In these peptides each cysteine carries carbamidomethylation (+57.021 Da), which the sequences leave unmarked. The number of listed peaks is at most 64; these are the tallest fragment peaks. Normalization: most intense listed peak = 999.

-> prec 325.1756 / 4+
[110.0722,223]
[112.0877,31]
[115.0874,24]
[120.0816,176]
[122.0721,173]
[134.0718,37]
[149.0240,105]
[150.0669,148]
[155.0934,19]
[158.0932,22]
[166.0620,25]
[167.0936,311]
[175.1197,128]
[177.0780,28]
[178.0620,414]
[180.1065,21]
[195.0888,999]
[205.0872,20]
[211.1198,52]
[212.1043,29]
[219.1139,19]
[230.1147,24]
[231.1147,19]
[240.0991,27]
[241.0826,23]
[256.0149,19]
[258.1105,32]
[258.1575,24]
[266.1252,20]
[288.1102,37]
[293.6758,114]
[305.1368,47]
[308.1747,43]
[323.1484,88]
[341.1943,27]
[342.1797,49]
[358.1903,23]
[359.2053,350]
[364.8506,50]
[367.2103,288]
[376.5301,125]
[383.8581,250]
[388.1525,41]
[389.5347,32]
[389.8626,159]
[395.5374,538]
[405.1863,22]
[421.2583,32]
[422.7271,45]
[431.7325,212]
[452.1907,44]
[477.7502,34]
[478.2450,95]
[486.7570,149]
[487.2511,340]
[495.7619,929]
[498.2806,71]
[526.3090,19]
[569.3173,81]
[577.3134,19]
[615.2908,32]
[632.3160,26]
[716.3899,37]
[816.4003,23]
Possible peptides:
  LGHQEFARPSR [secure]
Molecular formula: C56H88N20O16; Mass error: +3.5 ppm; Order not fixed by the main ion series: P9-S10
Annotation:
[110.0722,223] immonium H
[112.0877,31] immonium R-NH3
[115.0874,24] none
[120.0816,176] immonium F
[122.0721,173] none
[134.0718,37] none
[149.0240,105] none
[150.0669,148] none
[155.0934,19] none
[158.0932,22] y1-NH3
[166.0620,25] none
[167.0936,311] GH-CO internal
[175.1197,128] y1
[177.0780,28] none
[178.0620,414] none
[180.1065,21] y3 2+
[195.0888,999] GH internal
[205.0872,20] none
[211.1198,52] none
[212.1043,29] none
[219.1139,19] FA internal
[230.1147,24] QE-CO internal
[231.1147,19] none
[240.0991,27] QE-H2O internal
[241.0826,23] none
[256.0149,19] none
[258.1105,32] QE internal
[258.1575,24] y4 2+
[266.1252,20] HQ internal
[288.1102,37] none
[293.6758,114] y5 2+
[305.1368,47] none
[308.1747,43] b3
[323.1484,88] GHQ internal
[341.1943,27] y3-H2O
[342.1797,49] y3-NH3
[358.1903,23] none
[359.2053,350] y3
[364.8506,50] none
[367.2103,288] y6 2+
[376.5301,125] y9 3+
[383.8581,250] none
[388.1525,41] none
[389.5347,32] none
[389.8626,159] none
[395.5374,538] y10 3+
[405.1863,22] none
[421.2583,32] none
[422.7271,45] y7-H2O 2+
[431.7325,212] y7 2+
[452.1907,44] GHQE internal
[477.7502,34] none
[478.2450,95] none
[486.7570,149] y8-H2O 2+
[487.2511,340] y8-NH3 2+
[495.7619,929] y8 2+
[498.2806,71] y4-NH3
[526.3090,19] none
[569.3173,81] y5-NH3
[577.3134,19] none
[615.2908,32] none
[632.3160,26] none
[716.3899,37] y6-NH3
[816.4003,23] none

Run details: Origin (species): Homo sapiens. Peptide fragmentation: HCD.